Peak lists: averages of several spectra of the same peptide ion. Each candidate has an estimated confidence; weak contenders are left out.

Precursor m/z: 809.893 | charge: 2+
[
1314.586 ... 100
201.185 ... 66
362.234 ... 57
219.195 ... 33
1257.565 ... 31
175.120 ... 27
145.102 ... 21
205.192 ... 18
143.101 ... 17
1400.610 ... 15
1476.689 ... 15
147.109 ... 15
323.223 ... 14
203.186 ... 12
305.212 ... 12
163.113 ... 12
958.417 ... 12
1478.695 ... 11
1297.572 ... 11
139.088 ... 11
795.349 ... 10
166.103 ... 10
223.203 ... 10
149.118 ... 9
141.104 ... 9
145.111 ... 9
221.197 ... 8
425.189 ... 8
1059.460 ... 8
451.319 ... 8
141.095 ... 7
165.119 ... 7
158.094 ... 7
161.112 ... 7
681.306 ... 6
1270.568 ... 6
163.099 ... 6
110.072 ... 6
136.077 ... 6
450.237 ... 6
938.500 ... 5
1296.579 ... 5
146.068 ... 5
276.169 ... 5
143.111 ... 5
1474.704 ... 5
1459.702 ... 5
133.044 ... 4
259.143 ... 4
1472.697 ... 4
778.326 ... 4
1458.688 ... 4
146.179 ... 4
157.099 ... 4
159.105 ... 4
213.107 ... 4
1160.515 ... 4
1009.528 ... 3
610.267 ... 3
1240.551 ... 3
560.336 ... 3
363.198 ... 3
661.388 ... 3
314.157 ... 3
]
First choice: (itraq8)-GPTTYNAC(cam)SSTR
Confidence: near certain
Modifications: an iTRAQ 8-plex tag on the N-terminus and carbamidomethylation on C8
Cleavages seen: 11 of 11
Protein: Hydrogenase-1 small chain (hyaA, P69739)
Location: 268-279
Organism: Escherichia coli
Fragment ions:
[
1314.586 ... 100 [unknown]
201.185 ... 66 [unknown]
362.234 ... 57 [b1]
219.195 ... 33 [unknown]
1257.565 ... 31 [y11]
175.120 ... 27 [y1]
145.102 ... 21 [unknown]
205.192 ... 18 [unknown]
143.101 ... 17 [unknown]
1400.610 ... 15 [unknown]
1476.689 ... 15 [unknown]
147.109 ... 15 [unknown]
323.223 ... 14 [unknown]
203.186 ... 12 [unknown]
305.212 ... 12 [cleaved tag]
163.113 ... 12 [unknown]
958.417 ... 12 [y8]
1478.695 ... 11 [unknown]
1297.572 ... 11 [unknown]
139.088 ... 11 [unknown]
795.349 ... 10 [y7]
166.103 ... 10 [unknown]
223.203 ... 10 [unknown]
149.118 ... 9 [unknown]
141.104 ... 9 [unknown]
145.111 ... 9 [unknown]
221.197 ... 8 [unknown]
425.189 ... 8 [unknown]
1059.460 ... 8 [y9]
451.319 ... 8 [unknown]
141.095 ... 7 [unknown]
165.119 ... 7 [unknown]
158.094 ... 7 [y1-NH3]
161.112 ... 7 [unknown]
681.306 ... 6 [y6]
1270.568 ... 6 [unknown]
163.099 ... 6 [unknown]
110.072 ... 6 [unknown]
136.077 ... 6 [Imm-Y]
450.237 ... 6 [y4]
938.500 ... 5 [b6]
1296.579 ... 5 [unknown]
146.068 ... 5 [unknown]
276.169 ... 5 [y2]
143.111 ... 5 [unknown]
1474.704 ... 5 [unknown]
1459.702 ... 5 [unknown]
133.044 ... 4 [Imm-C(cam)]
259.143 ... 4 [y2-NH3]
1472.697 ... 4 [unknown]
778.326 ... 4 [y7-NH3]
1458.688 ... 4 [unknown]
146.179 ... 4 [unknown]
157.099 ... 4 [unknown]
159.105 ... 4 [unknown]
213.107 ... 4 [unknown]
1160.515 ... 4 [y10]
1009.528 ... 3 [b7]
610.267 ... 3 [y5]
1240.551 ... 3 [y11-NH3]
560.336 ... 3 [b3]
363.198 ... 3 [y3]
661.388 ... 3 [b4]
314.157 ... 3 [unknown]
]

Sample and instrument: Source organism: Escherichia coli. Tandem mass spectra were obtained by HCD.